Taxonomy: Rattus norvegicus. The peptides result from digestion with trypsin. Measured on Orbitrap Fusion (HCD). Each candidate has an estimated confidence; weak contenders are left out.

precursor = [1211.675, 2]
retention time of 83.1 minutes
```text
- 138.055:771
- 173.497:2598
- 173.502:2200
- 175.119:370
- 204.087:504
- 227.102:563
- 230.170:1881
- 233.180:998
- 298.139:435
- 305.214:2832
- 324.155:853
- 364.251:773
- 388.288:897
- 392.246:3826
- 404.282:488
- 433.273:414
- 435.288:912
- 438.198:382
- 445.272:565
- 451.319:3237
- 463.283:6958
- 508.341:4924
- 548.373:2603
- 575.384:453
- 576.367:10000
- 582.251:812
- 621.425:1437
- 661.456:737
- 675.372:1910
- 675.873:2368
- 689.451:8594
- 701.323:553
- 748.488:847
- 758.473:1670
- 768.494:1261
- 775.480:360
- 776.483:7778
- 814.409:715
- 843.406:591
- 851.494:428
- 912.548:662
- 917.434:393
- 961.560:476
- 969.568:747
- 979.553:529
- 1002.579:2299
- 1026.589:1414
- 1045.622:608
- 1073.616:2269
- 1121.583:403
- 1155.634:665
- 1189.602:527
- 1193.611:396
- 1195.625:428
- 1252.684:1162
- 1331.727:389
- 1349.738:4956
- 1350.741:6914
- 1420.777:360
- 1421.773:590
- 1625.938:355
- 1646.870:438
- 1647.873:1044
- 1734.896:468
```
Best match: [TMTpro]-SALLSPEAPPEGGGSFLGK[TMTpro], 99%
Mods: a TMTpro tag on the N-terminus and a TMTpro tag on K19 | Theoretical neutral mass: 2421.3401 Da | Explained intensity: 82% | Bonds covered: 16 of 18 | Protein match: Endonuclease domain containing 1 (Endod1, D3ZIP8) | Taxon: Rattus norvegicus | Residues the ladder does not order: P6-E7, G14-S15
Ions assigned:
- b3, 576.367
- b4, 689.451
- b5, 776.483
- b2, 463.283
- y11 M+1, 1350.741
- y11, 1349.738
- y2, 508.341
- b1, 392.246
- y1, 451.319
- cleaved tag, 305.214
- a3, 548.373
- y11++ M+1, 675.873
- b7, 1002.579
- b8, 1073.616
- y11++, 675.372
- b5-H2O, 758.473
- y3, 621.425
- y8, 1026.589
- y4, 768.494
- y10, 1252.684
- a2, 435.288
- internal PPE, 324.155
- a5, 748.488
- a1, 364.251
- y7, 969.568
- a4, 661.456
- y9, 1155.634
- y6, 912.548
- a8, 1045.622
- y12 M+1, 1421.773
- b2-H2O, 445.272
- internal PE, 227.102
- y14, 1646.870
- internal PEA, 298.139
- y11-H2O, 1331.727
- internal PPEGG, 438.198
- y12, 1420.777